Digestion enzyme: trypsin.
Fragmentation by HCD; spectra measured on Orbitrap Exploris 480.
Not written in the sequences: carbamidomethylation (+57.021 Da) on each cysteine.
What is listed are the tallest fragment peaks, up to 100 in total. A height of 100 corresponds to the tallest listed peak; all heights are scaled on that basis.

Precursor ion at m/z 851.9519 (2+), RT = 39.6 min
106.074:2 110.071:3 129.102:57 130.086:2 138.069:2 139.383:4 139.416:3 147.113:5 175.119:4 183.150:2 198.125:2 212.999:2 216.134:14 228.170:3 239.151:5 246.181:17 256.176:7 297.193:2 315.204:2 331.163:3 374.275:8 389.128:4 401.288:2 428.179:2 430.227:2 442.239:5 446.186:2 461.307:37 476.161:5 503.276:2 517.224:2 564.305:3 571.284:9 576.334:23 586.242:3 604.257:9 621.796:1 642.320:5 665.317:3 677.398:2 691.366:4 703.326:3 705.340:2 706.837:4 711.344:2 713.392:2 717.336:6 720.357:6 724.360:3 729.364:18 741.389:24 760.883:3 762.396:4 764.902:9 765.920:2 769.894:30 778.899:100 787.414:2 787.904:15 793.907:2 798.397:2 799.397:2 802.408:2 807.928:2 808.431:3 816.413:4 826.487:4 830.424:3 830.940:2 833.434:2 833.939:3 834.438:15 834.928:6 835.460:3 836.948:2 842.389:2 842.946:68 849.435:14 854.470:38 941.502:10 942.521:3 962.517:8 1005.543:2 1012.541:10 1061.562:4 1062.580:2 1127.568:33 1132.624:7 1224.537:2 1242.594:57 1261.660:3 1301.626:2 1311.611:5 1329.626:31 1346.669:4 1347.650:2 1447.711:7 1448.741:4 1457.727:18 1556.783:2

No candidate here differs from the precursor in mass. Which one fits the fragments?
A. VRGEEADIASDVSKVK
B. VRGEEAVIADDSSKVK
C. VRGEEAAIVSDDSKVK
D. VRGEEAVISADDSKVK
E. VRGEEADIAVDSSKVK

Choose D, VRGEEAVISADDSKVK. Count of matched b and y ions: 21 for A, 25 for B, 25 for C, 31 for D and 21 for E.

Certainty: almost certain
Ion assignments: 129.10 y1-H2O, 130.09 y1-NH3, 147.11 y1, 198.13 int(SK-H2O), 216.13 int(SK), 228.17 y2-H2O, 239.15 b2-NH3, 246.18 y2, 256.18 b2, 297.19 int(SKV-H2O), 315.20 int(SKV), 331.16 int(DSK), 374.28 y3, 389.13 int(SADD), 430.23 int(DSKV), 442.24 b4, 446.19 int(DDSK), 461.31 y4, 571.28 b5, 576.33 y5, 621.80 b12 2+, 642.32 b6, 665.32 b13 2+, 691.37 y6, 713.39 a7, 720.36 b14-H2O 2+, 724.36 y14 2+, 729.36 b14 2+, 741.39 b7, 762.40 y7, 769.89 b15-H2O 2+, 778.90 b15 2+, 793.91 y15-NH3 2+, 802.41 y15 2+, 842.95 p-H2O 2+, 849.44 y8, 854.47 b8, 941.50 b9, 962.52 y9, 1012.54 b10, 1127.57 b11, 1132.62 y11, 1242.59 b12, 1261.66 y12, 1301.63 a13, 1311.61 b13-H2O, 1329.63 b13, 1447.71 y14, 1457.73 b14, 1556.78 b15